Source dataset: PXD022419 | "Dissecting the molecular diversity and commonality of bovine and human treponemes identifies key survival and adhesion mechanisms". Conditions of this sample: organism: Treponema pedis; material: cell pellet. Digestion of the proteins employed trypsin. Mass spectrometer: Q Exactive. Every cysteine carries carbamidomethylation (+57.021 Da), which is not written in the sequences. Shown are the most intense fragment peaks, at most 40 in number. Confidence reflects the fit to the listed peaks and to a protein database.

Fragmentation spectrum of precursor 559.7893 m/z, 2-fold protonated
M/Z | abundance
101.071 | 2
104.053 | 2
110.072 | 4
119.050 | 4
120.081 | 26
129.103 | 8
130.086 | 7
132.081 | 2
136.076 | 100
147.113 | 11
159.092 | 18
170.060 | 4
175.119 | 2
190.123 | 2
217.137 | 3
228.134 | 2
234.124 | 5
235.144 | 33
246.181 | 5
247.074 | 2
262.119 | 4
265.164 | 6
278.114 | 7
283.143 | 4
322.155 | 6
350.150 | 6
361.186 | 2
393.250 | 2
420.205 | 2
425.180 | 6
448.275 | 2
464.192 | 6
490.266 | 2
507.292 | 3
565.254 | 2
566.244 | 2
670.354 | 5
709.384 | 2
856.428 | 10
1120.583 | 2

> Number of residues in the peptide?
Residues: 8.

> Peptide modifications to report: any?
No modifications to list.

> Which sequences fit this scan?
1. YVWYNFVK	0.99

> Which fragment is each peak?
147.113 y1, 246.181 y2, 393.250 y3, 507.292 y4, 670.354 y5, 856.428 y6, 129.103 y1-H2O, 130.086 y1-NH3, 490.266 y4-NH3, 420.205 y6-NH3++, 235.144 a2, 234.124 internal NF-CO, 262.119 internal NF, 278.114 internal YN, 322.155 internal WY-CO, 350.150 internal WY, 361.186 internal NFV, 425.180 internal YNF, 464.192 internal WYN, 120.081 imm F, 136.076 imm Y, 159.092 imm W

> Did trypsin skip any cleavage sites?
No, none.